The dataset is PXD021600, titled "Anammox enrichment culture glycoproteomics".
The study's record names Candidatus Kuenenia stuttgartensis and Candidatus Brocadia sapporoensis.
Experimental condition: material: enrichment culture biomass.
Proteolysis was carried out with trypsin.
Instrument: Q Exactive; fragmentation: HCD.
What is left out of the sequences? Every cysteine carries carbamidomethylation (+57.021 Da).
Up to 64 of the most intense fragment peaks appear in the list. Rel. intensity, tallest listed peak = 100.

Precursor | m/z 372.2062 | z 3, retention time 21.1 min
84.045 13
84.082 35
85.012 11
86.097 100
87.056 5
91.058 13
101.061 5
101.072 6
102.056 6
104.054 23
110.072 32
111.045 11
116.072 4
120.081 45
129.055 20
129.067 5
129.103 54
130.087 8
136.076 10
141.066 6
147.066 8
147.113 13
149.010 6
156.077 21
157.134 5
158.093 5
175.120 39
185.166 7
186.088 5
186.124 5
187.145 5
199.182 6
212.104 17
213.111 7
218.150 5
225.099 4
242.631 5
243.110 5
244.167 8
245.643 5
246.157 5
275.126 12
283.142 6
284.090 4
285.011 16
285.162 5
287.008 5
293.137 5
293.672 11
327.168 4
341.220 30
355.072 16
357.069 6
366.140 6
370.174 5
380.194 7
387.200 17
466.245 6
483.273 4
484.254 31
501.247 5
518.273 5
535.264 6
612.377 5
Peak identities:
* 175.120 = y1
* 387.200 = y3
* 484.254 = y4
* 242.631 = y4^2+
* 518.273 = b4
* 158.093 = y1-NH3
* 370.174 = y3-NH3
* 466.245 = y4-H2O
* 501.247 = b4-NH3
* 84.045 = immonium Q-NH3
* 84.082 = immonium K-NH3
* 86.097 = immonium L/I
* 87.056 = immonium N
* 101.072 = immonium Q
* 120.081 = immonium F
Putative IDs: {"FKNQLPPDR": "95%"}
Chemical formula: C50H79N15O14
Precursor mass error: +3.3 ppm
Explained intensity: 40%
Cleavages seen: 4 of 8
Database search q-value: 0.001
Observed mass: 1113.597 Da
Order not shown by the fragments: F1-Q4, P7-D8